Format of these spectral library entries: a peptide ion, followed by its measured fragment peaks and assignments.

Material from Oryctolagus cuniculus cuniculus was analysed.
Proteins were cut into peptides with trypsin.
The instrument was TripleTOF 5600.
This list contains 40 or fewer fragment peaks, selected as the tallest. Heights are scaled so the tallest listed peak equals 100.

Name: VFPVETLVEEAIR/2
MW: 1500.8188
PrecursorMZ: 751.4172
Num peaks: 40
110.072 43
120.081 39 immonium F
129.103 18
136.075 22
159.091 13
169.137 38
175.120 22 y1
185.164 20
197.131 27 internal PV
201.122 30
212.103 15
213.163 13
229.113 15
235.117 15
245.130 24 internal FP
283.134 14
316.159 13
326.171 31 internal PVE
359.247 13 y3
409.211 13
484.285 18
488.284 17 y4
586.310 15
599.400 15
611.267 14
617.326 22 y5
628.354 14 y11(2+)
716.408 42 y6
728.409 17
760.408 13
829.472 16 y7
855.505 24
908.400 20
925.417 35
930.511 29 y8
939.531 14
1041.540 17 y9-18
1059.563 100 y9
1158.642 31 y10
1255.699 37 y11
Match confidence: 99%

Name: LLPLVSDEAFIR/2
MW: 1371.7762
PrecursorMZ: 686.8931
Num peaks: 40
110.072 31
120.081 63 immonium F
129.103 30
136.076 50
175.118 35 y1
183.149 67
187.143 16
195.076 19
197.129 14
199.181 18 a2
201.122 25
211.144 53
215.141 28
223.157 25
233.161 37
234.171 14
251.152 30
258.120 30
265.126 15
285.128 14
319.171 16
327.203 15
339.161 14
362.177 21
506.312 19 y4
538.264 27
553.267 50
635.355 40 y5
637.418 17
666.341 36
681.399 24
737.343 19
753.383 27
837.404 77 y7
936.482 100 y8
1001.531 32
1002.506 21
1049.573 33 y9
1146.602 35 y10
1474.704 19
Match confidence: 99%

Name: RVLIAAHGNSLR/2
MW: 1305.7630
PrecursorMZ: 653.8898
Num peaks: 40
110.071 40 immonium H
129.101 23
169.132 14
175.117 30 y1
197.135 20
199.181 17
211.156 77
226.113 17
229.115 17
239.149 27 b2-17
280.145 14
310.212 17
338.162 14
352.238 17 b3-17
381.246 26 b7(2+)
465.321 36 b4-17
466.782 30 b9(2+)
501.279 20 b10-18(2+)
510.296 24 b10(2+)
546.294 37 y5
553.384 40 b5
596.429 58 a6
607.391 34 b6-17
624.430 60 b6
644.890 17 precursor-18(2+)
645.378 100 precursor-17(2+)
683.364 31 y6
716.452 20
733.503 20
754.398 37 y7
761.476 17 b7
825.424 55 y8
938.526 34 y9
974.547 20
991.582 17
1019.601 17
1051.617 49 y10
1104.652 38
1132.651 27 b11
1150.655 56 y11
Match confidence: 99%

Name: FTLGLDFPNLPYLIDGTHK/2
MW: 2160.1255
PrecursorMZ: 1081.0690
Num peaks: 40
110.072 16 immonium H
120.080 30 immonium F
176.109 10
187.145 14 internal TL-28
212.103 36 internal PN
215.139 12 internal TL
221.129 19 a2
231.113 26 b2-18
233.129 21 internal PY-28
235.107 11
249.124 24 b2
261.124 37 internal PY
266.161 16 y2-18
272.161 17 internal TLG
284.173 30 y2
286.139 20 internal GLD
289.192 12
325.187 29 internal PNL
344.198 15 b3-18
374.207 43 internal LPY
399.221 20 internal LGLD
405.211 11
419.229 12 b4
424.229 13 y4-18
442.241 39 y4
459.298 11
472.255 12 internal FPNL
487.290 14 internal LPYL
539.255 10 y5-18
557.268 35 y5
585.301 10 internal PNLPY
602.317 24 internal PYLID
629.318 13
670.357 26 y6
698.380 14
783.436 19 y7
1025.548 16 y9-18
1043.547 100 y9
1156.627 13 y10
1367.731 86 y12
Match confidence: 99%